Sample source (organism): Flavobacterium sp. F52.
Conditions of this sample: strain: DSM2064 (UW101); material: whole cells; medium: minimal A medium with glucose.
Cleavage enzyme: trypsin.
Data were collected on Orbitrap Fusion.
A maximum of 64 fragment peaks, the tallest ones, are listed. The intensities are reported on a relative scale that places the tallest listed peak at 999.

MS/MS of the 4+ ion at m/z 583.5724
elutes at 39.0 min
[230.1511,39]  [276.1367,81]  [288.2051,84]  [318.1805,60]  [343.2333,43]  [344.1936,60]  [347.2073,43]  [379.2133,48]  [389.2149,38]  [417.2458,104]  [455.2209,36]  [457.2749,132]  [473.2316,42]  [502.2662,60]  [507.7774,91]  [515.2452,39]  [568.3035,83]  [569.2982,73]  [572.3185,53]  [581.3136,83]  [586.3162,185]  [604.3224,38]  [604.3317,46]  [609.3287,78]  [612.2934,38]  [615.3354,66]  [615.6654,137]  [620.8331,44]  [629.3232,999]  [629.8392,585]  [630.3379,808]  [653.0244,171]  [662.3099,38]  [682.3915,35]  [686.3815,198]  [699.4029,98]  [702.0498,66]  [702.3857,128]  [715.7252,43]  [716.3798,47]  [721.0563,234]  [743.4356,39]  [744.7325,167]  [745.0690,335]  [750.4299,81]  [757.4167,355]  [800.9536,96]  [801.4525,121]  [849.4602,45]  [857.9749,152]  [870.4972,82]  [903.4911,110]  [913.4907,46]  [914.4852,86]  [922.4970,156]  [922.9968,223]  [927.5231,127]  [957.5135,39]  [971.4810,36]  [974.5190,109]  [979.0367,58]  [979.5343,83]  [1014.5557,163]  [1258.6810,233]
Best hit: VAGFLENTKIPFSGIKPDEIR
Chance of being right: 99%
PTMs: none; Elemental formula: C107H171N27O31; Precursor error: -1.3 ppm; Intensity explained: 84%; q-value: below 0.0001; Measured neutral mass: 2330.260 Da
Fragment assignments:
  230.1511 internal TK
  288.2051 y2
  318.1805 internal GFL
  343.2333 internal TKI
  344.1936 internal NTK
  379.2133 y6(2+)
  389.2149 internal AGFL
  417.2458 y3
  457.2749 internal NTKI
  473.2316 internal ENTK
  502.2662 internal PFSGI
  507.7774 y9(2+)
  515.2452 y4-NH3
  572.3185 y15(3+)
  581.3136 y10(2+)
  612.2934 y5-NH3
  615.3354 y16(3+)
  615.6654 y16(3+) M+1
  620.8331 y11-H2O(2+)
  629.3232 y5
  629.8392 y11(2+)
  630.3379 y11(2+) M+1
  653.0244 y17(3+)
  686.3815 y12(2+)
  702.0498 y18(3+)
  702.3857 y18(3+) M+1
  721.0563 y19(3+)
  744.7325 y20(3+)
  745.0690 y20(3+) M+1
  750.4299 y13(2+)
  757.4167 y6
  800.9536 y14(2+)
  801.4525 y14(2+) M+1
  849.4602 y15-NH3(2+)
  857.9749 y15(2+)
  870.4972 y7
  913.4907 y16-H2O(2+)
  922.4970 y16(2+)
  922.9968 y16(2+) M+1
  927.5231 y8
  979.0367 y17(2+)
  979.5343 y17(2+) M+1
  1014.5557 y9
  1258.6810 y11